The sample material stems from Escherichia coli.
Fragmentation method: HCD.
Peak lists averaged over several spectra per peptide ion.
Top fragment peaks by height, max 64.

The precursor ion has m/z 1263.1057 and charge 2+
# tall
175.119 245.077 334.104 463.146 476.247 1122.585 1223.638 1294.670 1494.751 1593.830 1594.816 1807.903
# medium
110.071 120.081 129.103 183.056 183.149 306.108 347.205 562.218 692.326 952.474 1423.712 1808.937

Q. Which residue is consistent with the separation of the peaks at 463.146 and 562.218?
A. Peak-to-peak difference 99.072; matches valine (V), residue mass 99.068.

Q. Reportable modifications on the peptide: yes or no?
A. Yes - dioxidation on W1.

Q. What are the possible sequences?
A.
1. W(+31.99)DEVGVDVVAEATGLFLTDETAR (secure, 99%)

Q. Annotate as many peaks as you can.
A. 120.081 imm F; 175.119 y1; 245.077 int(DE); 306.108 a2; 334.104 b2; 347.205 y3; 463.146 b3; 476.247 y4; 562.218 b4; 692.326 y6; 952.474 y8; 1122.585 y10; 1223.638 y11; 1294.670 y12; 1423.712 y13; 1494.751 y14; 1593.830 y15; 1594.816 y15 13C; 1807.903 y17

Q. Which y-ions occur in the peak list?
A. y1, y3, y4, y6, y8, y10, y11, y12, y13, y14, y15 and y17.

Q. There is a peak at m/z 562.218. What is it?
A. m/z 562.218, ion b4, the first 4 residues (WDEV), charge 1+.